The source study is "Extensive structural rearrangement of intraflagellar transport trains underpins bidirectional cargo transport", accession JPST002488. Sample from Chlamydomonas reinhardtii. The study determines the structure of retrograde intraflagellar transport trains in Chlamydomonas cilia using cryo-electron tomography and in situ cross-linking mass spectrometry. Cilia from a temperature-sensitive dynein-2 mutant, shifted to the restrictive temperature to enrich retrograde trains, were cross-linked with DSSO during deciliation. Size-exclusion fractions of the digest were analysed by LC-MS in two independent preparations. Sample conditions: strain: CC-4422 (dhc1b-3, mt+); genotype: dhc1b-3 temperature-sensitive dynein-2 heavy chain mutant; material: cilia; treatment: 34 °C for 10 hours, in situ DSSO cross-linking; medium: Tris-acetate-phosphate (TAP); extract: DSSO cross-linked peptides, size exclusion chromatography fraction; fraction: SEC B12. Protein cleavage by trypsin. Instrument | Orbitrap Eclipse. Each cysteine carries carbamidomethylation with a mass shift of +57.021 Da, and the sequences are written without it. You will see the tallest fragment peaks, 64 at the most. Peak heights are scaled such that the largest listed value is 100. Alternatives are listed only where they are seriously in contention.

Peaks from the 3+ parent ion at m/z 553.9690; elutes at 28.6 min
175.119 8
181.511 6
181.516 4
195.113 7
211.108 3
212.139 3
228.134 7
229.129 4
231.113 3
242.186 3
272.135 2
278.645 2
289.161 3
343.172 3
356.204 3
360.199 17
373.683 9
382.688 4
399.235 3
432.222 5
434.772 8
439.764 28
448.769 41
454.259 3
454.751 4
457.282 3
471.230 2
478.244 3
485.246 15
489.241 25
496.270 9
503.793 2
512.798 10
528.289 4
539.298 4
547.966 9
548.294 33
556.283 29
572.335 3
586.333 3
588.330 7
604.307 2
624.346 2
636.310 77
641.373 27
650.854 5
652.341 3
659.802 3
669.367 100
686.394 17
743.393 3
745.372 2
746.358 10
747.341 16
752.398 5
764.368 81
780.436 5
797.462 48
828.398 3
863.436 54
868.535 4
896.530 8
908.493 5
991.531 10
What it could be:
#1 RAQEALKVQFEANR: almost certain, 99%
Formula: C71H118N24O22; Theoretical neutral mass: 1658.8853 Da; Error: -0.0 ppm; Explained intensity: 89%; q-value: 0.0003; Observed mass: 1658.885 Da; Order taken from the database: A2-Q3
Fragment ions: y1 = 175.119; y2 = 289.161; y3 = 360.199; y4 = 489.241; y5 = 636.310; y6 = 764.368; y6^2+ = 382.688; y7 = 863.436; y7^2+ = 432.222; y8 = 991.531; y8^2+ = 496.270; y10^2+ = 588.330; y13^2+ = 752.398; b3 = 356.204; b4 = 485.246; b5 = 556.283; b5^2+ = 278.645; b6 = 669.367; b7 = 797.462; b7^2+ = 399.235; b8 = 896.530; b8^2+ = 448.769; b9^2+ = 512.798; b10^2+ = 586.333; b11^2+ = 650.854; b13^2+ = 743.393; y2-NH3 = 272.135; y3-NH3 = 343.172; y4-H2O = 471.230; y6-H2O = 746.358; y6-NH3 = 747.341; y6-H2O^2+ = 373.683; b6-NH3 = 652.341; b7-NH3 = 780.436; b8-H2O^2+ = 439.764; b9-H2O^2+ = 503.793; a5 = 528.289; a6 = 641.373; a8 = 868.535; parent-H2O^3+ = 547.966; parent-NH3^3+ = 548.294; VQ internal = 228.134; LK internal = 242.186